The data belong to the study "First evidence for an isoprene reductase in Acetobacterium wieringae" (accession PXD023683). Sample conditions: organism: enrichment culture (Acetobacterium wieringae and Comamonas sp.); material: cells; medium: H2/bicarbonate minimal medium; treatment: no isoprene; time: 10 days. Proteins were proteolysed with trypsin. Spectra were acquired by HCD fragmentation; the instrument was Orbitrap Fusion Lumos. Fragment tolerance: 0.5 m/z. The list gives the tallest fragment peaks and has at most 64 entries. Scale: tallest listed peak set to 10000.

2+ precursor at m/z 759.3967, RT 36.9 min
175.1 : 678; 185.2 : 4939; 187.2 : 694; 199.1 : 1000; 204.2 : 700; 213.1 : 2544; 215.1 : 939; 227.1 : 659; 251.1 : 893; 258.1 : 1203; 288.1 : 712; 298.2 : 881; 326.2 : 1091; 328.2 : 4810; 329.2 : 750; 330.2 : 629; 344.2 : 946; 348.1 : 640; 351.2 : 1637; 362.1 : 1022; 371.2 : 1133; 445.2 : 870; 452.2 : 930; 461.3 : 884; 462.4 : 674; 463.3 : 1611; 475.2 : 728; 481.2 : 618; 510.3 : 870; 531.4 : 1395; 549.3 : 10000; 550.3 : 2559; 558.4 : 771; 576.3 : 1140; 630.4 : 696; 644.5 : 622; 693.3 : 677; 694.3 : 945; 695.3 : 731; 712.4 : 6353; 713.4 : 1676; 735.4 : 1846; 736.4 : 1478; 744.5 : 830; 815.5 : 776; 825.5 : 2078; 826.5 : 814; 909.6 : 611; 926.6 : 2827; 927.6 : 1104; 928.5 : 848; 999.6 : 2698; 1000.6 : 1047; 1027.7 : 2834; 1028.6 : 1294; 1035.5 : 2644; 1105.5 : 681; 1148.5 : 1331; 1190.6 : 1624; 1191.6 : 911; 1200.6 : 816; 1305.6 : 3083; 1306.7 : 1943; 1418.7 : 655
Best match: VLDYTTIYPTFGK
Conf.: 99%
Share of listed intensity explained: 63%
Backbone bonds with an ion: 11 of 12
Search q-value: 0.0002
Observed mass: 1516.779 Da
Assigned peaks: 185.2: a2; 187.2: y2-NH3; 204.2: y2; 213.1: b2; 328.2: b3; 351.2: y3; 452.2: y4; 463.3: a4; 531.4: y5-H2O; 549.3: y5; 550.3: y5 iso1; 644.5: y11-H2O(2+); 693.3: b6; 694.3: y6-H2O; 712.4: y6; 713.4: y6 iso1; 825.5: y7; 826.5: y7 iso1; 909.6: y8-NH3; 926.6: y8; 927.6: y8 iso1; 1027.7: y9; 1028.6: y9 iso1; 1190.6: y10; 1191.6: y10 iso1; 1305.6: y11; 1306.7: y11 iso1; 1418.7: y12